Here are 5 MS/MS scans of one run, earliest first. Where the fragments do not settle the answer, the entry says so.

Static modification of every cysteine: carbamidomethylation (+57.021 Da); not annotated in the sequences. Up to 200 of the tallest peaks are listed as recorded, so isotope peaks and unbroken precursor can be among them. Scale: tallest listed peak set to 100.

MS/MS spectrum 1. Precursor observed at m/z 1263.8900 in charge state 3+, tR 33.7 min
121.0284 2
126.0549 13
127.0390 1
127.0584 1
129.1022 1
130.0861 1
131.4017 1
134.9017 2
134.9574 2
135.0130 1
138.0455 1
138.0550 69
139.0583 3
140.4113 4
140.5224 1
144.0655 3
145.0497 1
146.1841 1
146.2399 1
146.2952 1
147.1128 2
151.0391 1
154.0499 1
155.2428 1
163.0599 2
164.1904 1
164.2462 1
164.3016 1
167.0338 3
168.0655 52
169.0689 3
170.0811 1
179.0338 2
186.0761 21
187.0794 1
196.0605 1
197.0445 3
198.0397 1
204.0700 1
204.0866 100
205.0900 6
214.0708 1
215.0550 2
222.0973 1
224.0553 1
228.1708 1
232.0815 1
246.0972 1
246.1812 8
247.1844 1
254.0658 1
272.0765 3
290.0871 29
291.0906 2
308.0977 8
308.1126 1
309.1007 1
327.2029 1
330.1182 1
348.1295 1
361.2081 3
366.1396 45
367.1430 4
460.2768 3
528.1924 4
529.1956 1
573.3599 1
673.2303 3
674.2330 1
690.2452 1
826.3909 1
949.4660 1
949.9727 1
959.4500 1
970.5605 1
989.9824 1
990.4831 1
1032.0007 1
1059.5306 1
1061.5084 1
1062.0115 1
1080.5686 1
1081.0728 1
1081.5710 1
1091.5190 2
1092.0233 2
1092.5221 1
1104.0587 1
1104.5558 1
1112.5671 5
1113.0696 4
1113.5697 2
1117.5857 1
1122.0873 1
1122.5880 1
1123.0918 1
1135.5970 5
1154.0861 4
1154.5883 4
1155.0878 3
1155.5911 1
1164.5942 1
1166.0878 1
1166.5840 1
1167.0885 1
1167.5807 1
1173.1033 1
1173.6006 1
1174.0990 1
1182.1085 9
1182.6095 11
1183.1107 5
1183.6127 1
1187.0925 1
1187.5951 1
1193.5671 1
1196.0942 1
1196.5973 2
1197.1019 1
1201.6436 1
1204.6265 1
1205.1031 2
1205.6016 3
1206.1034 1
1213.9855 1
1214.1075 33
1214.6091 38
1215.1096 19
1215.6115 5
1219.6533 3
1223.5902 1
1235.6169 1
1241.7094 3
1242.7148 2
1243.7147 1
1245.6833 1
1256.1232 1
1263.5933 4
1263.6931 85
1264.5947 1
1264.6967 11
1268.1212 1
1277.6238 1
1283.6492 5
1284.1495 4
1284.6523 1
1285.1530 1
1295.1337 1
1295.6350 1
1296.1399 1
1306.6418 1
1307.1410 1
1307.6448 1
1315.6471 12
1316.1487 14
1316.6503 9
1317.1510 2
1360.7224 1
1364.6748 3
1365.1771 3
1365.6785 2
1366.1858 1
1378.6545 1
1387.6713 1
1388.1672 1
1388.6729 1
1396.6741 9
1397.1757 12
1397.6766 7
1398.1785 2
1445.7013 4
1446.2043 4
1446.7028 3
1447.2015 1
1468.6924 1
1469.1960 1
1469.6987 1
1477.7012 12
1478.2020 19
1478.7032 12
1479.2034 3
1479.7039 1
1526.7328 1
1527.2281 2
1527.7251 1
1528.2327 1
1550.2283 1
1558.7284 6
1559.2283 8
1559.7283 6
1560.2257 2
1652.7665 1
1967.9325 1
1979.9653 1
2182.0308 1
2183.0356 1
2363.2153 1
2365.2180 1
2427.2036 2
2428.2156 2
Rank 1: IN[Glycan:HexNAc3Hex4NeuGc1]VSYTGERPSSNM[Oxidation]VIVDVK at M+1 (highly likely)
Formula: C154H254N30O77S
Calculated mass: 3787.6603 Da
Bond coverage: 5 of 19
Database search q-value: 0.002
Protein match: Pregnancy zone protein (Pzp, Q61838)
Taxon: Mus musculus
Measured neutral mass: 3788.648 Da (M+1 peak)
Fragment annotation: 129.1022 (y1-H2O); 138.0550 (HexNAc fragment oxonium); 139.0583 (HexNAc fragment oxonium isotope); 144.0655 (HexNAc fragment oxonium); 147.1128 (y1); 168.0655 (HexNAc-2H2O oxonium); 169.0689 (HexNAc-2H2O oxonium isotope); 186.0761 (HexNAc-H2O oxonium); 187.0794 (HexNAc-H2O oxonium isotope); 204.0866 (HexNAc oxonium); 205.0900 (HexNAc oxonium isotope); 228.1708 (y2-H2O); 246.1812 (y2); 247.1844 (y2 isotope); 290.0871 (NeuGc-H2O oxonium); 291.0906 (NeuGc-H2O oxonium isotope); 308.0977 (NeuGc oxonium); 309.1007 (NeuGc oxonium isotope); 361.2081 (y3); 366.1396 (HexHexNAc oxonium); 367.1430 (HexHexNAc oxonium isotope); 460.2768 (y4); 528.1924 (Hex2HexNAc oxonium); 529.1956 (Hex2HexNAc oxonium isotope); 573.3599 (y5); 1112.5671 (Y0(2+)); 1113.0696 (Y0(2+) isotope); 1113.5697 (Y0(2+) 2nd isotope); 1187.5951 (y11-NH3); 1214.1075 (Y1(2+)); 1214.6091 (Y1(2+) isotope); 1215.1096 (Y1(2+) 2nd isotope); 1215.6115 (Y1(2+) 3rd isotope); 1315.6471 (Y2(2+)); 1316.1487 (Y2(2+) isotope); 1316.6503 (Y2(2+) 2nd isotope); 1317.1510 (Y2(2+) 3rd isotope); 1396.6741 (Y3(2+)); 1397.1757 (Y3(2+) isotope); 1397.6766 (Y3(2+) 2nd isotope); 1398.1785 (Y3(2+) 3rd isotope); 1477.7012 (Y4(2+)); 1478.2020 (Y4(2+) isotope); 1478.7032 (Y4(2+) 2nd isotope); 1479.2034 (Y4(2+) 3rd isotope); 1558.7284 (Y5(2+)); 1559.2283 (Y5(2+) isotope); 1559.7283 (Y5(2+) 2nd isotope); 1560.2257 (Y5(2+) 3rd isotope); 2427.2036 (Y1); 2428.2156 (Y1 isotope)

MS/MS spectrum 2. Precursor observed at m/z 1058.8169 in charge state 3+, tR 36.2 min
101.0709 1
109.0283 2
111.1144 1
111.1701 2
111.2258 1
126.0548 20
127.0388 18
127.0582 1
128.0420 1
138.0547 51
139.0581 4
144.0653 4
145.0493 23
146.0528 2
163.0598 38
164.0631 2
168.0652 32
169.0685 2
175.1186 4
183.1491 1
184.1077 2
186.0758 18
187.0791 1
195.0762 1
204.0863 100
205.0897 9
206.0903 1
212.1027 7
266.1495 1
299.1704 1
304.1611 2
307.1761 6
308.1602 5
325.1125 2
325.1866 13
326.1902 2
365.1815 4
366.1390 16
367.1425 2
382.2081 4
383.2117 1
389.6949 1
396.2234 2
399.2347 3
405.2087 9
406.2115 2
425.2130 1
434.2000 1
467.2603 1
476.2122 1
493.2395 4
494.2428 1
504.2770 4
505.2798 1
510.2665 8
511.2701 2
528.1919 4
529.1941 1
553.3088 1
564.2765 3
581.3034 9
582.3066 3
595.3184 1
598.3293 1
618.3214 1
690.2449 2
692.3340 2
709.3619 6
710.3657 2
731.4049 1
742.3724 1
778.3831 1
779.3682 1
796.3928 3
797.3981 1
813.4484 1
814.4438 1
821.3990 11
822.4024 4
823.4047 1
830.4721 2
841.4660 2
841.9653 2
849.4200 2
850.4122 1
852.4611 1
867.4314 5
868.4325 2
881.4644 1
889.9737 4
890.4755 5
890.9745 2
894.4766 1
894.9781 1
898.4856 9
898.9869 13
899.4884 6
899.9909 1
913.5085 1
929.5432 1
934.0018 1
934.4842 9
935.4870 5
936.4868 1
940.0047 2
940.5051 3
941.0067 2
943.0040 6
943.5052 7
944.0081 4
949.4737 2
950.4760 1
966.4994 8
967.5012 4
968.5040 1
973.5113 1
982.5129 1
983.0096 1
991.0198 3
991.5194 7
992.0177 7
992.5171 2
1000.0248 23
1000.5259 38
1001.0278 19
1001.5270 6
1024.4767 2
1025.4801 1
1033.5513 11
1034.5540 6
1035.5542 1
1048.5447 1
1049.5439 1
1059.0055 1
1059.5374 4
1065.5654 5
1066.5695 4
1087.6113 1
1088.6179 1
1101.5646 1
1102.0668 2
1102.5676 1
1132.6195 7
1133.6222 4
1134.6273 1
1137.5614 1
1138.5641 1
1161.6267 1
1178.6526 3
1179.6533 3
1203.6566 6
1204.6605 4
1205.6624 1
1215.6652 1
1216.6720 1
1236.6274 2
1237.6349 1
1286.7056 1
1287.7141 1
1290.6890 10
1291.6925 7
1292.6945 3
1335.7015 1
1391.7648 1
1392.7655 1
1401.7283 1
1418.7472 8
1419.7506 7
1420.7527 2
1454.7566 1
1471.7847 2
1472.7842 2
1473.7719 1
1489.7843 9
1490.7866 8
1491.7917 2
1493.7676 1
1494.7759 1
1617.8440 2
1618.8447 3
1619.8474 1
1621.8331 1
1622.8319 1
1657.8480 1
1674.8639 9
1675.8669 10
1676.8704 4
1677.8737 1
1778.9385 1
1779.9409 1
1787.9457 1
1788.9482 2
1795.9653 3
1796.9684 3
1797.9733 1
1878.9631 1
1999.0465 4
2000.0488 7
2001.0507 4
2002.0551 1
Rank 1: NPLGQAQSAVVIN[Glycan:HexNAc2Hex6]VTER (highly likely)
Formula: C128H216N26O66
Calculated mass: 3173.4345 Da
Precursor error: -1.8 ppm
Bond coverage: 16 of 16
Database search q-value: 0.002
Protein match: Leukemia inhibitory factor receptor (Lifr, P42703)
Taxon: Mus musculus
Measured neutral mass: 3173.429 Da
Fragment annotation: 101.0709 (imm. Q); 138.0547 (HexNAc fragment oxonium); 139.0581 (HexNAc fragment oxonium isotope); 144.0653 (HexNAc fragment oxonium); 168.0652 (HexNAc-2H2O oxonium); 169.0685 (HexNAc-2H2O oxonium isotope); 175.1186 (y1); 184.1077 (a2); 186.0758 (HexNAc-H2O oxonium); 187.0791 (HexNAc-H2O oxonium isotope); 195.0762 (b2-NH3); 204.0863 (HexNAc oxonium); 205.0897 (HexNAc oxonium isotope); 212.1027 (b2); 299.1704 (internal-LGQ); 304.1611 (y2); 307.1761 (b3-H2O); 308.1602 (b3-NH3); 325.1866 (b3); 326.1902 (b3 isotope); 365.1815 (b4-NH3); 366.1390 (HexHexNAc oxonium); 367.1425 (HexHexNAc oxonium isotope); 382.2081 (b4); 383.2117 (b4 isotope); 396.2234 (internal-PLGQ); 405.2087 (y3); 406.2115 (y3 isotope); 467.2603 (internal-PLGQA); 493.2395 (b5-NH3); 494.2428 (b5-NH3 isotope); 504.2770 (y4); 505.2798 (y4 isotope); 510.2665 (b5); 511.2701 (b5 isotope); 528.1919 (Hex2HexNAc oxonium); 529.1941 (Hex2HexNAc oxonium isotope); 553.3088 (a6); 564.2765 (b6-NH3); 581.3034 (b6); 582.3066 (b6 isotope); 595.3184 (internal-PLGQAQ); 618.3214 (y5); 692.3340 (b7-NH3); 709.3619 (b7); 710.3657 (b7 isotope); 731.4049 (y6); 778.3831 (b8-H2O); 779.3682 (b8-NH3); 796.3928 (b8); 797.3981 (b8 isotope); 830.4721 (y7); 841.4660 (y16(2+)); 841.9653 (y16(2+) isotope); 849.4200 (b9-H2O); 850.4122 (b9-NH3); 867.4314 (b9); 868.4325 (b9 isotope); 898.4856 (Y0(2+)); 898.9869 (Y0(2+) isotope); 899.4884 (Y0(2+) 2nd isotope); 899.9909 (Y0(2+) 3rd isotope); 949.4737 (b10-NH3); 950.4760 (b10-NH3 isotope); 966.4994 (b10); 967.5012 (b10 isotope); 968.5040 (b10 2nd isotope); 1000.0248 (Y1(2+)); 1000.5259 (Y1(2+) isotope); 1001.0278 (Y1(2+) 2nd isotope); 1001.5270 (Y1(2+) 3rd isotope); 1048.5447 (b11-NH3); 1049.5439 (b11-NH3 isotope); 1065.5654 (b11); 1066.5695 (b11 isotope); 1087.6113 (y10); 1088.6179 (y10 isotope); 1178.6526 (b12); 1179.6533 (b12 isotope); 1215.6652 (y11); 1216.6720 (y11 isotope); 1286.7056 (y12); 1287.7141 (y12 isotope); 1391.7648 (b14); 1392.7655 (b14 isotope); 1471.7847 (y14); 1472.7842 (y14 isotope); 1795.9653 (Y0); 1796.9684 (Y0 isotope); 1797.9733 (Y0 2nd isotope); 1999.0465 (Y1); 2000.0488 (Y1 isotope); 2001.0507 (Y1 2nd isotope); 2002.0551 (Y1 3rd isotope)

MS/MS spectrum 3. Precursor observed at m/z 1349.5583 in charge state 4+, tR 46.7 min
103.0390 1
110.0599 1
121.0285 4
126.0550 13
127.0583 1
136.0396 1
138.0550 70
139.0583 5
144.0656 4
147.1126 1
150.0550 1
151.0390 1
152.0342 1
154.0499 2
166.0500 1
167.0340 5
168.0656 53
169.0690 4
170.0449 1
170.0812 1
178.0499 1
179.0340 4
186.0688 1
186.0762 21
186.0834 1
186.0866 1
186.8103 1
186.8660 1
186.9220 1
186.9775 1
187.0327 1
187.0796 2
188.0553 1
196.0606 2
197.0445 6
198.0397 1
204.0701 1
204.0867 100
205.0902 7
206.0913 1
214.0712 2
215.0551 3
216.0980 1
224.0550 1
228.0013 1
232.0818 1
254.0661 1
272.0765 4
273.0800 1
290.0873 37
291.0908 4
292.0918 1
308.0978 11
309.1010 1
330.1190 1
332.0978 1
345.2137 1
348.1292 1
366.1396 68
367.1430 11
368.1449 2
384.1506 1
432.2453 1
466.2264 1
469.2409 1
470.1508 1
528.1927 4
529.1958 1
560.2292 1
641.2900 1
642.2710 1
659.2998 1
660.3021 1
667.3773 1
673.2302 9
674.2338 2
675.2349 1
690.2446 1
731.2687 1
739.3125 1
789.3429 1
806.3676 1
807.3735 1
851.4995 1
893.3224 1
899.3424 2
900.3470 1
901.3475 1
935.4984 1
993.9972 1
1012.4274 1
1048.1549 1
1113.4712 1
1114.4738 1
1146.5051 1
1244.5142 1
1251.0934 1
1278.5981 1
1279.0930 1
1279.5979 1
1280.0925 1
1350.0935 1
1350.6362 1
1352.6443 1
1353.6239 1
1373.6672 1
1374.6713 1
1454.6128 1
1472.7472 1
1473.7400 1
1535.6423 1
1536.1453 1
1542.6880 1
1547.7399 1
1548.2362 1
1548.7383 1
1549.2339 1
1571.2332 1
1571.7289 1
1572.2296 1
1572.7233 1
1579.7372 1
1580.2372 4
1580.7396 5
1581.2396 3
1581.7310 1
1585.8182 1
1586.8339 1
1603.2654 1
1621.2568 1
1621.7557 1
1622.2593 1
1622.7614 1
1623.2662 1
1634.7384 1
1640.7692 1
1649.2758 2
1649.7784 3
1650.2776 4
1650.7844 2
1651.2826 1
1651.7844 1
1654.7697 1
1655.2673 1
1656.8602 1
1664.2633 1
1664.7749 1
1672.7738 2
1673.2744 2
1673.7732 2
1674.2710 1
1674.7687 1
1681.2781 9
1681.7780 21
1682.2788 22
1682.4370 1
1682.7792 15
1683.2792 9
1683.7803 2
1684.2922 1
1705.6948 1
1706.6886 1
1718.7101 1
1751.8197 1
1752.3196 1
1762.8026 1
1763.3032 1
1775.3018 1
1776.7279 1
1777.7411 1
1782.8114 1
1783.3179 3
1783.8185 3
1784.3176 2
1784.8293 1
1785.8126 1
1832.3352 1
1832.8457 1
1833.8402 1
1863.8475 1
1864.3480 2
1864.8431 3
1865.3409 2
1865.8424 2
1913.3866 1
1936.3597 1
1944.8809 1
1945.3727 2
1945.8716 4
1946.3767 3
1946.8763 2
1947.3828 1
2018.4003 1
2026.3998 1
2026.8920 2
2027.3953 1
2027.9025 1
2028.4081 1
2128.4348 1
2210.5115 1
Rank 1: no peptide assigned
Measured neutral mass: 5394.204 Da

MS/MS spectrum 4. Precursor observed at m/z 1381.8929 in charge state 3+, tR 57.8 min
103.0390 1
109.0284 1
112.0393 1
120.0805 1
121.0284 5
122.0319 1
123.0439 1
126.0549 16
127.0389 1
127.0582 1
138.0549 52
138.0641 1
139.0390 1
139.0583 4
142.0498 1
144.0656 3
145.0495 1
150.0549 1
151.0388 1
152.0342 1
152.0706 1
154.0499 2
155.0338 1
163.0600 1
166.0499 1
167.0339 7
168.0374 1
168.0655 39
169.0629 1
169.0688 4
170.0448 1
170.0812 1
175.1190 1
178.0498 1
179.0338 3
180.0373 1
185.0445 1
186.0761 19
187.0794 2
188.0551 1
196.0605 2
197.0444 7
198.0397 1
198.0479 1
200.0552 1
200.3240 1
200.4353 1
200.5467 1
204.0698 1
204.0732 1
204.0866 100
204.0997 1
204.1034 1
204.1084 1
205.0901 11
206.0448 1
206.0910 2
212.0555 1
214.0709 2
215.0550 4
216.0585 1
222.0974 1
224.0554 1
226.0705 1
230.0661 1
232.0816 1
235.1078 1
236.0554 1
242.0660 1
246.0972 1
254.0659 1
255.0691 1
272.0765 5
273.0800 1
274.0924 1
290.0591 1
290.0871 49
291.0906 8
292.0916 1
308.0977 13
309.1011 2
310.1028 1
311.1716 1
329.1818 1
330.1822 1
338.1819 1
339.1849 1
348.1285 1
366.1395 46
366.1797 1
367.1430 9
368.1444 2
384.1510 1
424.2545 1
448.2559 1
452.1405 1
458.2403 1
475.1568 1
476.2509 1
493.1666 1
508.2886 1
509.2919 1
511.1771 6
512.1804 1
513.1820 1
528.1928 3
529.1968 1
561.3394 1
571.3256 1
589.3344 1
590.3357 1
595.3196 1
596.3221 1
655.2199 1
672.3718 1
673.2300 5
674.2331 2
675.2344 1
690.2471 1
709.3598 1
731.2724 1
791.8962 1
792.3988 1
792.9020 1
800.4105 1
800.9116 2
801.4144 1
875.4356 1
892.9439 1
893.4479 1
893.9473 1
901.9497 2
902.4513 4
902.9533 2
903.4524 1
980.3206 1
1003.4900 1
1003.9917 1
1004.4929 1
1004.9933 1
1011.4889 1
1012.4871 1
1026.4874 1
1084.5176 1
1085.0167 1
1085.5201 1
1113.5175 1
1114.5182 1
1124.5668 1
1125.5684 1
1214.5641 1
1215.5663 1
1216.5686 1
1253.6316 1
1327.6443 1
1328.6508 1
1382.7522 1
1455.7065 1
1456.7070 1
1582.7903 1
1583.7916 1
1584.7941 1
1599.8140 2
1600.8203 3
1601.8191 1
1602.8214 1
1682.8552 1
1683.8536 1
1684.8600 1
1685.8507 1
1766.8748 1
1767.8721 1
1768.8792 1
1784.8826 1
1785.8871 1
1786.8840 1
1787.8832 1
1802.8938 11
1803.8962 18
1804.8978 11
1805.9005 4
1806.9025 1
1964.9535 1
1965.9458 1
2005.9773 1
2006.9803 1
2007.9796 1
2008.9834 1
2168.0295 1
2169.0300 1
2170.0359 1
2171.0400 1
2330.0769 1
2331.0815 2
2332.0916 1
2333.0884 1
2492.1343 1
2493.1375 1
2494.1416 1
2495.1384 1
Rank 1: not identified
Measured neutral mass: 4142.657 Da

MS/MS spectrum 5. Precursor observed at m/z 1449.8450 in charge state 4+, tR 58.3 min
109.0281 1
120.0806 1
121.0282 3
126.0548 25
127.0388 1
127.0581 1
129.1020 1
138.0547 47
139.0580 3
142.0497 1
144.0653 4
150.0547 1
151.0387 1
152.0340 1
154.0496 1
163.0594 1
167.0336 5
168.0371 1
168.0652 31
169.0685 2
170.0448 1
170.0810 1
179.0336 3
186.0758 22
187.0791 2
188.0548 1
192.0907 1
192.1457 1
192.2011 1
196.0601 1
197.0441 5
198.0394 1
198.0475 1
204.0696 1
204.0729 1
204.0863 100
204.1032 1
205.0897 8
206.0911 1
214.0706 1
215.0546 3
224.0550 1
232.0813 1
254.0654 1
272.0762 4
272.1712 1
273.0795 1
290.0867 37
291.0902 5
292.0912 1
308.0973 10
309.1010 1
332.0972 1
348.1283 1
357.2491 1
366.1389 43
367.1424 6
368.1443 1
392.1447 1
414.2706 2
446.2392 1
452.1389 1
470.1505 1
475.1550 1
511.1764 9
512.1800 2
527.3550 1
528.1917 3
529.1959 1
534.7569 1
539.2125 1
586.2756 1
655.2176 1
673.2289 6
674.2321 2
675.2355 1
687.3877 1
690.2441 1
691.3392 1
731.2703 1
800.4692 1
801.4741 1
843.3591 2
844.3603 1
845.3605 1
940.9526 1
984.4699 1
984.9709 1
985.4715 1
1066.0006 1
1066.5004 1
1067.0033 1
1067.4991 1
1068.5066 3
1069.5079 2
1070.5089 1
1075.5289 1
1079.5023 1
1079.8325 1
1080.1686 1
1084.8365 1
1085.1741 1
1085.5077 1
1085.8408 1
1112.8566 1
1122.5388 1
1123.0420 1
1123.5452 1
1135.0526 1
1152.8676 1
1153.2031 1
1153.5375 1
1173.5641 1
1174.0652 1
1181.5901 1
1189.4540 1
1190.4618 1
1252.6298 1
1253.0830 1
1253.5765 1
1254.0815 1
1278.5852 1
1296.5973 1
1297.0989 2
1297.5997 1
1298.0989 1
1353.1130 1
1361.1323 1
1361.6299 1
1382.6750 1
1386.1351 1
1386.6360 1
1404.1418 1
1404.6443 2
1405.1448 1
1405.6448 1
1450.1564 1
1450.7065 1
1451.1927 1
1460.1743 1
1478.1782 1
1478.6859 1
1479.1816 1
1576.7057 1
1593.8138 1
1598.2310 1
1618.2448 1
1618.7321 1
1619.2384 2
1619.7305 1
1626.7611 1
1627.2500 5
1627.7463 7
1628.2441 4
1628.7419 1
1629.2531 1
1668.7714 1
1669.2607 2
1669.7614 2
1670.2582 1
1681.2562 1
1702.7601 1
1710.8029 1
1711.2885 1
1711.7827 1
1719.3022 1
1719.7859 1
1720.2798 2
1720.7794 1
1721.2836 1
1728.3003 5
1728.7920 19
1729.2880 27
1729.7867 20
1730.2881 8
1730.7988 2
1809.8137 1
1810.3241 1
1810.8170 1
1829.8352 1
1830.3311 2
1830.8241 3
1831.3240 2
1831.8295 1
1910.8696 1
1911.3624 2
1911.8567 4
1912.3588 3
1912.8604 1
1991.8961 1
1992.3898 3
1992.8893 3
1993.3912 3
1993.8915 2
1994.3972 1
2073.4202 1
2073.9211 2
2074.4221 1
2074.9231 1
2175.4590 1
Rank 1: unassigned
Measured neutral mass: 5795.351 Da

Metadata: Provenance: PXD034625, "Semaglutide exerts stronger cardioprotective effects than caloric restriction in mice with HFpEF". Taxonomy: Mus musculus. Sample conditions: material: blood plasma. The protein sample was treated with trypsin for digestion. Fragmented using HCD.